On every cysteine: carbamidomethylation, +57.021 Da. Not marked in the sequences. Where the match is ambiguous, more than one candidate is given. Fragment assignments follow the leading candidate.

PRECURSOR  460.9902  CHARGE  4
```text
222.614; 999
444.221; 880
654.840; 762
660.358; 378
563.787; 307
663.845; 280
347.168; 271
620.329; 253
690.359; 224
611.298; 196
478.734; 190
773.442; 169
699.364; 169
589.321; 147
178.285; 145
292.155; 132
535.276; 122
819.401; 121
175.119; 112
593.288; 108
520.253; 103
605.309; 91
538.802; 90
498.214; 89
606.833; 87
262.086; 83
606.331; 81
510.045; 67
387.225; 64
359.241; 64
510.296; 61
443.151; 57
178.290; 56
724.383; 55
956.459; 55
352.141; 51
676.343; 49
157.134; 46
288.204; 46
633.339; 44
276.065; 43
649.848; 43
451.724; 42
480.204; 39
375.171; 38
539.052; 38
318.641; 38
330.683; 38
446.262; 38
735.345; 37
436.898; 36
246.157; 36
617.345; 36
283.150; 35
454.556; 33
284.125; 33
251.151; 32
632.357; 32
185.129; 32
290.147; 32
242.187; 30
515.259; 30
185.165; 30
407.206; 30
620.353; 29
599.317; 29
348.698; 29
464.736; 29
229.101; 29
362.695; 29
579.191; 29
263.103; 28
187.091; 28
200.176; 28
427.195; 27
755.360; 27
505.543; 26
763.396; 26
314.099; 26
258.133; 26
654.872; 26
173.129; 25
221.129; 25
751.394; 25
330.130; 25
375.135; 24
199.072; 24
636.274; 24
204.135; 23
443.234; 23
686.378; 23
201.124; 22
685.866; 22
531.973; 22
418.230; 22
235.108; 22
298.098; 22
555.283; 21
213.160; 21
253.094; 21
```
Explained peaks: 175.119: y1, 290.147: y2, 347.168: y3, 444.221: y4, 222.614: y4²⁺, 515.259: y5, 258.133: y5²⁺, 520.253: b4, 633.339: b5, 819.401: b7, 956.459: b8, 478.734: b8²⁺, 535.276: b9²⁺, 563.787: b10²⁺, 620.329: b11²⁺, 663.845: b12²⁺, 699.364: b13²⁺, 427.195: y4-NH3, 654.840: b12-H2O²⁺, 690.359: b13-H2O²⁺, 157.134: IA-CO internal, 173.129: LS-CO internal, 185.129: IA internal, 201.124: LS internal, 235.108: YA internal, 251.151: HL internal, 253.094: DH internal
Sequence: RYAEIADHLGLSAPGDR (prob. 0.99)
Calculated mass: 1839.9228 Da
Precursor mass error: +4.8 ppm
Matched intensity: 57%
Bond coverage: 12 of 16
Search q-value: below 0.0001
Neutral mass: 1839.932 Da

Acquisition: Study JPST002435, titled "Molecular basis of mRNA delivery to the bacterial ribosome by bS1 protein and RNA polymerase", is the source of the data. Sample from Escherichia coli. Sample details: fraction: peptide SEC fraction 10. Proteolysis: trypsin. The peptide ions were fragmented by HCD; the mass spectrometer was Orbitrap Fusion Lumos.